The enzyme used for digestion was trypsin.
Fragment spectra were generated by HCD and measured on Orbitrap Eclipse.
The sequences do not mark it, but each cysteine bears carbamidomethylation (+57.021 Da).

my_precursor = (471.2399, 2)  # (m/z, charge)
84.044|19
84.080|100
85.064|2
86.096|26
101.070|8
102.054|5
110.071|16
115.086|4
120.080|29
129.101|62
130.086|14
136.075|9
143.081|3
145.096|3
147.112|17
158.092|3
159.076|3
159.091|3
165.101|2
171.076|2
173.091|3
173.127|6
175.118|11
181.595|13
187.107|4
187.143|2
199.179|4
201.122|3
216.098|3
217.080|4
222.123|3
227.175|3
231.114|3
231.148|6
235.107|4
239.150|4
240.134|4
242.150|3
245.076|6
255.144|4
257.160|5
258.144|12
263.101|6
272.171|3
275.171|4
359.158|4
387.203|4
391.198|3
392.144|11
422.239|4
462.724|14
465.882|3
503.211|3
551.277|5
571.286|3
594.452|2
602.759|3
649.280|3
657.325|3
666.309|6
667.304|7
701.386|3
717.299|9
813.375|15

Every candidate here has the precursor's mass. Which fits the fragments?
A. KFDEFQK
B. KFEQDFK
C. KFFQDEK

Candidate A: KFDEFQK. The b and y ions that match come to 8 for A, 3 for B and 3 for C.

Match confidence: secure
What each peak is:
mz,ion
84.044,immonium E-H2O
84.080,immonium K-NH3
101.070,immonium Q
102.054,immonium E
120.080,immonium F
129.101,y1-H2O
130.086,y1-NH3
147.112,y1
257.160,y2-H2O
258.144,y2-NH3
275.171,y2
391.198,b3
392.144,int(FDE)
422.239,y3
462.724,parent-NH3++
503.211,b4-NH3
551.277,y4
649.280,y5-NH3
666.309,y5
667.304,b5
813.375,y6